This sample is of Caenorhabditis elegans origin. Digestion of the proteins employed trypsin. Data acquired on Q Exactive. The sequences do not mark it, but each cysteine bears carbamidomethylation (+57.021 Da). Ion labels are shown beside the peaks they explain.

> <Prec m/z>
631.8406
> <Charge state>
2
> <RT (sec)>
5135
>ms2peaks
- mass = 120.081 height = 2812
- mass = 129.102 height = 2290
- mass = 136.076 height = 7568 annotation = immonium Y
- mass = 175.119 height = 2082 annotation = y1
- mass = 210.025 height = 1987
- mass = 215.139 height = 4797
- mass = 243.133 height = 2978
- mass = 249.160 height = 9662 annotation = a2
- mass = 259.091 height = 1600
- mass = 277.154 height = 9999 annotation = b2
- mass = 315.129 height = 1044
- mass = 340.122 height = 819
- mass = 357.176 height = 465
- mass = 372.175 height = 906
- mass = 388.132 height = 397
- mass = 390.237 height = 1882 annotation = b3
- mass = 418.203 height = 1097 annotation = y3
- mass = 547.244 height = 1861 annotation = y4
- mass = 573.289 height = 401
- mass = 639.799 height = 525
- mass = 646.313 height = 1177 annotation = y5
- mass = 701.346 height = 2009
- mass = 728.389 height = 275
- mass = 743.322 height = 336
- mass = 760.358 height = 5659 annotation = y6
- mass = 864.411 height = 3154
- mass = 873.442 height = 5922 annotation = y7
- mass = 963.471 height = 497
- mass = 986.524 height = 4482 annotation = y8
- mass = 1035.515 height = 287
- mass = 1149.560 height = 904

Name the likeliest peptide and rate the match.
IYIINVENER
Confidence: high, 99%
Looks chimeric with: IEEELGADAVYAGHNFR (3+), giving b2 243.133, b3 372.175, y4 573.289, y6 701.346, y7 864.411, y8 963.471